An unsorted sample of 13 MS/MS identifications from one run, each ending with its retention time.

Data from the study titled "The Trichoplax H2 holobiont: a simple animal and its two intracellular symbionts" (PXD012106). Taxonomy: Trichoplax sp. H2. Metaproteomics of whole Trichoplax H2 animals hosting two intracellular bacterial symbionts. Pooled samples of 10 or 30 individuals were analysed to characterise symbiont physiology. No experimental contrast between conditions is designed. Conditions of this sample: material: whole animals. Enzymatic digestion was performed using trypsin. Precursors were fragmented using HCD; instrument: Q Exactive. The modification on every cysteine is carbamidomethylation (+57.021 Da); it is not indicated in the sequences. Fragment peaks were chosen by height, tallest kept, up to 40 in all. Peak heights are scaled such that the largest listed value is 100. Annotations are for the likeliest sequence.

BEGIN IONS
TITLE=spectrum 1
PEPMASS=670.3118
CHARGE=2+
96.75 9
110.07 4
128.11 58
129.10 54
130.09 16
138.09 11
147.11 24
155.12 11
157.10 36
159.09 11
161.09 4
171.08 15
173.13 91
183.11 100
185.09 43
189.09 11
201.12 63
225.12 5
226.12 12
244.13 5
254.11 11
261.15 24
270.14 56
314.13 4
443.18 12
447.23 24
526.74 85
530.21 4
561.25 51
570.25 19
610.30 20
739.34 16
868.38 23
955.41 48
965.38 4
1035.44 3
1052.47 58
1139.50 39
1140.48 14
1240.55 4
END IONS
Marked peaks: {"y1": 147.11, "y2": 261.15, "y3": 447.23, "y4": 610.30, "y5": 739.34, "y6": 868.38, "y7": 955.41, "y8": 1052.47, "y8++": 526.74, "y9": 1139.50, "y9++": 570.25, "y10": 1240.55, "b2": 201.12, "y1-H2O": 129.10, "y1-NH3": 130.09, "y2-NH3": 244.13, "y8-NH3": 1035.44, "y9-H2O++": 561.25, "b2-H2O": 183.11, "b3-H2O": 270.14, "a2": 173.13, "int SP-CO": 157.10, "int TS-CO": 161.09, "int TS-H2O": 171.08, "int SP": 185.09, "int TS": 189.09, "int PSE": 314.13, "int PSEE": 443.18, "Imm-W": 159.09}
Match: VTSPSEEYWNK (confidence 0.99)
RT: 109.0 min

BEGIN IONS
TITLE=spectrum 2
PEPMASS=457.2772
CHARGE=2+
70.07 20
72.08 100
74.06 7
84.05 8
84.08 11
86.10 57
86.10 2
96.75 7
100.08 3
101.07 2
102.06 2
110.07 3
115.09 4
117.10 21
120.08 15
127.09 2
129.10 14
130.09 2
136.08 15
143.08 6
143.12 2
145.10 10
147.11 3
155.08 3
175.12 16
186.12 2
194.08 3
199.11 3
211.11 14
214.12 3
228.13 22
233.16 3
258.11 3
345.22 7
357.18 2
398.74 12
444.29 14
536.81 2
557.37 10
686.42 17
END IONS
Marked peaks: {"y1": 175.12, "y3": 345.22, "y4": 444.29, "y5": 557.37, "y6": 686.42, "b2": 228.13, "b3": 357.18, "y7-H2O++": 398.74, "b2-NH3": 211.11, "int QE": 258.11, "Imm-V": 72.08, "Imm-E-H2O": 84.05, "Imm-L/I": 86.10, "Imm-Q": 101.07, "Imm-E": 102.06}
Match: VQEIVAVR (confidence 0.99)
RT: 98.1 min

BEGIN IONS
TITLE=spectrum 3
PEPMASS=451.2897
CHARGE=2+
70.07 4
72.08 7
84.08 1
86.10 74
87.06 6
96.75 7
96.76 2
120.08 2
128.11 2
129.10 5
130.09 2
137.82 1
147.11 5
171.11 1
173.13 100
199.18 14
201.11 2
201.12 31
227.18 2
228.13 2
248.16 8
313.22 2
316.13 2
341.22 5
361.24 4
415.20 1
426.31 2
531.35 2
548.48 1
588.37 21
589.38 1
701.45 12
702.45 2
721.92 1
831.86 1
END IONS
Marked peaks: {"y1": 147.11, "y2": 248.16, "y3": 361.24, "y5": 531.35, "y6": 588.37, "y7": 701.45, "b2": 201.12, "y1-H2O": 129.10, "y1-NH3": 130.09, "a2": 173.13, "int LG": 171.11, "int LL-CO": 199.18, "int LL": 227.18, "int LGG": 228.13, "int LLGG": 341.22, "Imm-K-NH3": 84.08, "Imm-L/I": 86.10}
Match: SLLGGLLTK (confidence 0.99)
RT: 222.1 min

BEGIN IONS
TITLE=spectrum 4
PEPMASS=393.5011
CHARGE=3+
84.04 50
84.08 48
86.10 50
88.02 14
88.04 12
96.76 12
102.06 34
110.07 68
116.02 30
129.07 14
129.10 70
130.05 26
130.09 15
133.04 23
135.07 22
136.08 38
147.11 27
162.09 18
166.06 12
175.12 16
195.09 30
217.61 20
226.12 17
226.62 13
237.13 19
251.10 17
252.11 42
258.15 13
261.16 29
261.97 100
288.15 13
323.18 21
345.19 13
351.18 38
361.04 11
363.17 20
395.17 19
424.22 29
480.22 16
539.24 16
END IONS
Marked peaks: {"y1": 147.11, "y2": 261.16, "y3": 424.22, "y4": 539.24, "b2": 195.09, "b3": 252.11, "b4": 351.18, "b5": 480.22, "y1-H2O": 129.10, "y1-NH3": 130.09, "a4": 323.18, "Imm-E-H2O": 84.04, "Imm-K-NH3": 84.08, "Imm-D": 88.04, "Imm-E": 102.06, "Imm-H": 110.07, "Imm-C(cam)": 133.04, "Imm-Y": 136.08}
Match: GHGVECDYNK (confidence 0.99)
RT: 36.0 min

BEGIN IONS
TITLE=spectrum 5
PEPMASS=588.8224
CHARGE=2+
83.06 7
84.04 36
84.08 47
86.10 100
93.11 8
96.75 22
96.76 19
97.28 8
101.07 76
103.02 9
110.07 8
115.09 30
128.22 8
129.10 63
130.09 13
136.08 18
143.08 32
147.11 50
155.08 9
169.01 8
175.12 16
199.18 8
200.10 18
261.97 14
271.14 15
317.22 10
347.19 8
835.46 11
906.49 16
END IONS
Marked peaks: {"y1": 147.11, "y3": 317.22, "y7": 835.46, "y8": 906.49, "b2": 143.08, "b3": 271.14, "y1-H2O": 129.10, "y1-NH3": 130.09, "a2": 115.09, "int AQ": 200.10, "Imm-Q-NH3": 84.04, "Imm-K-NH3": 84.08, "Imm-L/I": 86.10, "Imm-Q": 101.07, "Imm-Y": 136.08}
Match: AAQANQLYAVK (confidence 0.99)
RT: 87.8 min

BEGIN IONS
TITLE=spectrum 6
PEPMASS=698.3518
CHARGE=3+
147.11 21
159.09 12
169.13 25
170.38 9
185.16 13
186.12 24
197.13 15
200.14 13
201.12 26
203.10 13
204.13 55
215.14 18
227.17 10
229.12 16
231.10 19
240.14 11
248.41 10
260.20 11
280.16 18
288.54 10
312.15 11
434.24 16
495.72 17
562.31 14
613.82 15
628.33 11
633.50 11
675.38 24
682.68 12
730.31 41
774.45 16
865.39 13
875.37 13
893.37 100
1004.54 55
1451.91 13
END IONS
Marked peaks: {"y1": 147.11, "y2": 204.13, "y4": 434.24, "y5": 562.31, "y6": 675.38, "y7": 774.45, "y9": 1004.54, "b6": 730.31, "b7": 893.37, "b8++": 495.72, "y2-H2O": 186.12, "b7-H2O": 875.37, "int PV-CO": 169.13, "int PV": 197.13, "int VT": 201.12, "int TE-CO": 203.10, "int EV": 229.12, "int TE": 231.10}
Match: NHTYVDYPVTEVLQMVGK (confidence 0.99)
RT: 387.9 min

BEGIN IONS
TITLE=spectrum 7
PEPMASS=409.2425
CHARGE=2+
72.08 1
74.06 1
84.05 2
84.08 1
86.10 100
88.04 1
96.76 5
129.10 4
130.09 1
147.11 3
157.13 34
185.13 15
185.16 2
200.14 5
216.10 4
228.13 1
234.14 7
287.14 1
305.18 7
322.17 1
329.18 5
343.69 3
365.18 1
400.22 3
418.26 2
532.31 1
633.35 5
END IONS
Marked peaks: {"y1": 147.11, "y2": 234.14, "y3": 305.18, "y4": 418.26, "y5": 532.31, "y6": 633.35, "b2": 185.13, "b4": 400.22, "y1-H2O": 129.10, "y1-NH3": 130.09, "y7-H2O++": 343.69, "a2": 157.13, "int NI-CO": 200.14, "int TN": 216.10, "int NI": 228.13, "int ATN": 287.14, "int TNI": 329.18, "Imm-T": 74.06, "Imm-K-NH3": 84.08, "Imm-L/I": 86.10}
Match: LATNIASK (confidence 0.99)
RT: 54.0 min

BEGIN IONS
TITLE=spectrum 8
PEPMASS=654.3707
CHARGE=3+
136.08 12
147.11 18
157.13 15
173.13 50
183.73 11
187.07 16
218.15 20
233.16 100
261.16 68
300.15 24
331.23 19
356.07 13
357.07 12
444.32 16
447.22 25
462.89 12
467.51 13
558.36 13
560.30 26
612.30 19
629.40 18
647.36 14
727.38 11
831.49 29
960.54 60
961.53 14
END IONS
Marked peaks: {"y1": 147.11, "y2": 218.15, "y3": 331.23, "y4": 444.32, "y5": 558.36, "y6": 629.40, "y8": 831.49, "y9": 960.54, "b2": 261.16, "b5": 560.30, "a2": 233.16, "int DA": 187.07, "int IDA": 300.15, "int FIDA": 447.22}
Match: IFIDALQSIETTANILAK (confidence 0.99)
RT: 403.9 min

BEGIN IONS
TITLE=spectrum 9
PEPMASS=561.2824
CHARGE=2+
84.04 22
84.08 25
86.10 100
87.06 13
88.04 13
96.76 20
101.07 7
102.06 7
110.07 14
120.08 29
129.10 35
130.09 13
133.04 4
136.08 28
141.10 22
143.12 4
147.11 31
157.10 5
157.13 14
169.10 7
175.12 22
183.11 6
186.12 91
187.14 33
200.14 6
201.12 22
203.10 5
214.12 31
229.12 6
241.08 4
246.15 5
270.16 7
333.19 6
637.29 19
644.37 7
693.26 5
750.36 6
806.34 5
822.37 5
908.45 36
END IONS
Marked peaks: {"y1": 175.12, "y2": 246.15, "y5": 637.29, "y6": 750.36, "y8": 908.45, "b2": 214.12, "a1": 87.06, "a2": 186.12, "int VG-CO": 129.10, "int VG": 157.10, "Imm-E-H2O": 84.04, "Imm-L/I": 86.10, "Imm-D": 88.04, "Imm-E": 102.06, "Imm-F": 120.08}
Match: NVGTIFDEAR (confidence 0.99)
RT: 153.0 min

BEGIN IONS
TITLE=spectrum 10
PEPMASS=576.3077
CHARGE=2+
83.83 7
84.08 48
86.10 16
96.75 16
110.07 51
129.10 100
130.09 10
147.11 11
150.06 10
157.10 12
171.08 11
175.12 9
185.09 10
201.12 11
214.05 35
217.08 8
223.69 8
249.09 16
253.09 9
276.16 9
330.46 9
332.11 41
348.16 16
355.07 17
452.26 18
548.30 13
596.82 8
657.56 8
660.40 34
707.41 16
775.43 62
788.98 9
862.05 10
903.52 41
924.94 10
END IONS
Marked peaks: {"y1": 175.12, "y2": 276.16, "y6": 660.40, "y7": 775.43, "y8": 903.52, "y8++": 452.26, "b2": 249.09, "b2-CH4SO": 185.09, "Imm-K-NH3": 84.08, "Imm-L/I": 86.10}
Match: TM[Oxidation]KDTLAVTR (confidence 0.99)
RT: 48.3 min

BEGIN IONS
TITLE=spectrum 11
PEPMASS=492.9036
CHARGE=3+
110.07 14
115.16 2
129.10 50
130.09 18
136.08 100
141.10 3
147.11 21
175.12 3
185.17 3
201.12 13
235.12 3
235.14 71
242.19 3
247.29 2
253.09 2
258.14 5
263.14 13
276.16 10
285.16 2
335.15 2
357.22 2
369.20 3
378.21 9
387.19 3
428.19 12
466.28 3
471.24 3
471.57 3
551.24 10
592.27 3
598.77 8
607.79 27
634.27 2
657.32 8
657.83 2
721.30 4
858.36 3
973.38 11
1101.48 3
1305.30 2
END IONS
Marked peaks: {"y1": 147.11, "y2": 276.16, "y5": 634.27, "y6": 721.30, "y7": 858.36, "y8": 973.38, "y9": 1101.48, "y9++": 551.24, "y10++": 607.79, "y11++": 657.32, "b2": 263.14, "y1-H2O": 129.10, "y1-NH3": 130.09, "y2-H2O": 258.14, "y3-H2O": 387.19, "y10-H2O++": 598.77, "b10-H2O++": 592.27, "a2": 235.14, "int LK": 242.19, "int DH": 253.09, "Imm-H": 110.07, "Imm-Y": 136.08}
Match: YVLKDHSNDEEK (confidence 0.99)
RT: 38.9 min

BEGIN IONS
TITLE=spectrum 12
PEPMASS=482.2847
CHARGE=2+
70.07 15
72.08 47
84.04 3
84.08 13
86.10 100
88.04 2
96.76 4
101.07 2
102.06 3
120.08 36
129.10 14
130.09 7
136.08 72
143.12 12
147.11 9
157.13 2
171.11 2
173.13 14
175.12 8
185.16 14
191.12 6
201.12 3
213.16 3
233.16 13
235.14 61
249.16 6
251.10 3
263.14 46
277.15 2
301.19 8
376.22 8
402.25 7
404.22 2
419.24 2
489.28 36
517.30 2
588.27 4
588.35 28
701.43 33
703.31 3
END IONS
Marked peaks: {"y1": 175.12, "y4": 402.25, "y5": 489.28, "y6": 588.35, "y7": 701.43, "b2": 263.14, "b3": 376.22, "a2": 235.14, "int GL-CO": 143.12, "int GL": 171.11, "int LV-CO": 185.16, "int LV": 213.16, "int YL-CO": 249.16, "int YL": 277.15, "Imm-V": 72.08, "Imm-L/I": 86.10, "Imm-Y": 136.08}
Match: VYLVSGGLR (confidence 0.99)
RT: 145.6 min

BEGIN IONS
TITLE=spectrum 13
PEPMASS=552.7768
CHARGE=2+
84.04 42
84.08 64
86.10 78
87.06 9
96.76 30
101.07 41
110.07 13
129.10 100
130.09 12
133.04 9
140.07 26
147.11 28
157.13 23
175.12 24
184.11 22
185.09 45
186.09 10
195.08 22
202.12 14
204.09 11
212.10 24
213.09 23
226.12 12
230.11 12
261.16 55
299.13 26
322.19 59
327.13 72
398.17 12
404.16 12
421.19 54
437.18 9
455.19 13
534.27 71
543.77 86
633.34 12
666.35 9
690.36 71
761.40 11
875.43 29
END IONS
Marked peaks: {"y1": 147.11, "y2": 261.16, "y3": 421.19, "y4": 534.27, "y5": 633.34, "y6": 690.36, "y7": 761.40, "y9": 875.43, "b2": 230.11, "y1-H2O": 129.10, "y1-NH3": 130.09, "y3-NH3": 404.16, "b2-H2O": 212.10, "b2-NH3": 213.09, "b4-NH3": 327.13, "b5-NH3": 398.17, "b6-NH3": 455.19, "b8-H2O": 666.35, "a1": 101.07, "a2": 202.12, "precursor-H2O++": 543.77, "int GGA": 186.09, "Imm-Q-NH3": 84.04, "Imm-K-NH3": 84.08, "Imm-L/I": 86.10, "Imm-N": 87.06, "Imm-C(cam)": 133.04}
Match: QTGGAGVLCNK (confidence 0.99)
RT: 53.1 min